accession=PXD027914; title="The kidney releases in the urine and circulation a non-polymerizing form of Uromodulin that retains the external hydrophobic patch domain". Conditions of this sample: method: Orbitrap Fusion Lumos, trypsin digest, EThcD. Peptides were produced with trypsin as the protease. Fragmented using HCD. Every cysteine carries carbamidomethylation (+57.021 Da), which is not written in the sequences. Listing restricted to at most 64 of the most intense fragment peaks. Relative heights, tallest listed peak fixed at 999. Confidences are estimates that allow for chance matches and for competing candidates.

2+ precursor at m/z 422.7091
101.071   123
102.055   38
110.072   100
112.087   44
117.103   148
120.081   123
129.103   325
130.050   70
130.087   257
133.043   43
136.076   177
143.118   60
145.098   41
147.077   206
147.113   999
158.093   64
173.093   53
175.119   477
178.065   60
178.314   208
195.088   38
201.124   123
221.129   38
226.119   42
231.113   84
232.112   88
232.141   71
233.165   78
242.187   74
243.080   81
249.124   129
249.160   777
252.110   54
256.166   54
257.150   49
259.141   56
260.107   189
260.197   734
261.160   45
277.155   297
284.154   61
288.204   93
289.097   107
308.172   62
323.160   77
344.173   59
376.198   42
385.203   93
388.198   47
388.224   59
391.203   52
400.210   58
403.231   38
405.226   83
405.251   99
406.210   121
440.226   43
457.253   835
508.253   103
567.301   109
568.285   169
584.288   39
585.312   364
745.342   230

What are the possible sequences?
VCQPQGR (99%)

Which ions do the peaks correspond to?
175.12 (y1), 232.14 (y2), 457.25 (y4), 585.31 (y5), 745.34 (y6), 260.11 (b2), 158.09 (y1-NH3), 440.23 (y4-NH3), 568.29 (y5-NH3), 232.11 (a2), 101.07 (imm. Q), 112.09 (imm. R-NH3), 133.04 (imm. C(cam))

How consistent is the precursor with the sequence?
Taking 422.7083 as the calculated m/z, the error equals +1.8 ppm.